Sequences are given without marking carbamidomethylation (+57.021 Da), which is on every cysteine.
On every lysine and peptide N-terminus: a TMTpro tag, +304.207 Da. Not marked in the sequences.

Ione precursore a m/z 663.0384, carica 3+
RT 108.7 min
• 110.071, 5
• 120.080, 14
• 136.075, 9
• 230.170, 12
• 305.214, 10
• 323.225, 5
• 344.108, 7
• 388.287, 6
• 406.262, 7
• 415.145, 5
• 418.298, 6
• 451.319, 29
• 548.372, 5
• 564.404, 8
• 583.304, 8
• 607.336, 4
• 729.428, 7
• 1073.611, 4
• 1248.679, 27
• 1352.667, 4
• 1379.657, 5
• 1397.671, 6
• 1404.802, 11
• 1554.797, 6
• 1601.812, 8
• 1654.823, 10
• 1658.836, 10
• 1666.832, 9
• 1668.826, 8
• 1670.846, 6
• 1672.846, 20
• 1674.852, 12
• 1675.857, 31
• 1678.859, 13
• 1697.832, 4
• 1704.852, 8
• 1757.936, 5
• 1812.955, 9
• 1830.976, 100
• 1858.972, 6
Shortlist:
1. YDAFLASESLIK, carrying a sodium ion in place of a proton (+21.982 Da) at an undetermined site	0.40
2. something unlisted	0.60
Neutral mass: 1986.093 Da
Identified fragments: 451.319: y1, 120.080: imm F, 1404.802: y10, 305.214: tag ion, 136.075: imm Y, 564.404: y2, 583.304: b2, 1073.611: y7

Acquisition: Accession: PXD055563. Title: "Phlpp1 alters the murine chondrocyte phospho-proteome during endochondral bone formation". Derived from Mus musculus. Digestion enzyme: trypsin. Acquisition was done on Orbitrap Fusion Lumos.